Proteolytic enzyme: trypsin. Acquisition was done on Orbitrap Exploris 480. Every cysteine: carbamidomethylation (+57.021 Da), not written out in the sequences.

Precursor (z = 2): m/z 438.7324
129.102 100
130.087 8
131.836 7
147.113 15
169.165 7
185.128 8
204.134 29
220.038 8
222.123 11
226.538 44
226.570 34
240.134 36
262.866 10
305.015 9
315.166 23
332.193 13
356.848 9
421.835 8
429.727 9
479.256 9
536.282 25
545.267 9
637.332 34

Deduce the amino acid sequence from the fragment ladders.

The precursor appears at m/z 438.7324 with charge 2+; its neutral mass is 875.450 Da.

The y series goes from the C-terminus, and its starting value is water plus a proton (19.018):
y1 147.113: +128.095 = K
y2 204.134: +57.021 = G
y3 332.193: +128.059 = Q
y4 479.256: +147.063 = F
y5 536.282: +57.026 = G
y6 637.332: +101.050 = T
Taking the last y ion from MH+ leaves 239.13 = a gap that this step does not resolve

b ions in order from the N-terminus, measured from a proton (1.007):
b? 240.134: +239.127 = a gap that this step does not resolve
b? 545.267: +305.133 = a gap that this step does not resolve
Gap from the last b ion to MH+ - H2O: 313.18 = a gap that this step does not resolve

Sequence with mass gaps: (239.127 Da)TGFQGK.

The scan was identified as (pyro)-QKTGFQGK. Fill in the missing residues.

239.127 Da is (pyro)-QK, whose residues add up to 239.127.
Whole peptide: calculated 875.450 Da, measured 875.450.

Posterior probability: 99%
Assigned peaks:
* 129.102 = y1-H2O
* 130.087 = y1-NH3
* 147.113 = y1
* 204.134 = y2
* 222.123 = b2-H2O
* 240.134 = b2
* 315.166 = y3-NH3
* 332.193 = y3
* 429.727 = parent-H2O++
* 479.256 = y4
* 536.282 = y5
* 545.267 = b5
* 637.332 = y6